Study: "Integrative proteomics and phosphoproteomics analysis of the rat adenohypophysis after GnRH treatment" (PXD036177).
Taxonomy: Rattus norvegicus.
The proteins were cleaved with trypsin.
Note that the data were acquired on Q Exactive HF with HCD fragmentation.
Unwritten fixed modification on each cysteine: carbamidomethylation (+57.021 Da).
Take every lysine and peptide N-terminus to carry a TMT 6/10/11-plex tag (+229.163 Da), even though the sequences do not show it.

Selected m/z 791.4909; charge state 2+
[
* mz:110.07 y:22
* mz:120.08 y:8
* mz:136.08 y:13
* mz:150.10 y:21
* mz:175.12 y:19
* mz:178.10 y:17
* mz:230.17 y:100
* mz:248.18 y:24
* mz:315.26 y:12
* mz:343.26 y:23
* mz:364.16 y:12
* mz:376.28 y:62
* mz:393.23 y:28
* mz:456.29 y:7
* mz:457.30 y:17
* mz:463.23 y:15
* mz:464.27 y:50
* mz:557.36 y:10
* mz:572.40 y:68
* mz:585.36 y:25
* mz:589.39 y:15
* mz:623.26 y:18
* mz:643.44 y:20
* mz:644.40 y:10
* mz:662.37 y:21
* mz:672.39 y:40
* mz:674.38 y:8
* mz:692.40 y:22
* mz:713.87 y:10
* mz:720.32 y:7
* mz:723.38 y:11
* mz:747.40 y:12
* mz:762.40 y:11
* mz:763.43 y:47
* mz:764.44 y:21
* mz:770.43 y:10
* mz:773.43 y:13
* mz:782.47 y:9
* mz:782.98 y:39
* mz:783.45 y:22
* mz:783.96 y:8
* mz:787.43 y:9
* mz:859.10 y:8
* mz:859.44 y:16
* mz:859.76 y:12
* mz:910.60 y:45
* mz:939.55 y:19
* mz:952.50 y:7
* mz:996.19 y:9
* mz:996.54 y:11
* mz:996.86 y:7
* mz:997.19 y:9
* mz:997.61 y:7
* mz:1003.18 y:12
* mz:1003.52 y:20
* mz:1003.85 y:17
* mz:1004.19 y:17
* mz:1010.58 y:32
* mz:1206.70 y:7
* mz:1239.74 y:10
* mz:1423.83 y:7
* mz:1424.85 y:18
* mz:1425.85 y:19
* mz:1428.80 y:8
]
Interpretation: LNQSPGLAPVK
Certainty: near certain, 99%
Lower-ranked matches: nothing close
Modifications: only the fixed ones
Mass error: +1.1 ppm
Source protein: Activity-dependent neuroprotector homeobox protein (Adnp, Q9JKL8)
Residues: 706-716
Taxon: Rattus norvegicus
Observed mass: 1580.967 Da
Order taken from the database: P5-L7, P9-V10
Annotated peaks: 230.17 intact tag, 572.40 y3, 376.28 y1, 910.60 y7, 672.39 b4, 782.98 parent-NH3++, 1010.58 b8, 585.36 b3, 343.26 b1, 643.44 y4, 939.55 b7, 457.30 b2, 315.26 a1, 644.40 a4, 557.36 a3, 1239.74 y10, 997.61 y8, 1206.70 b10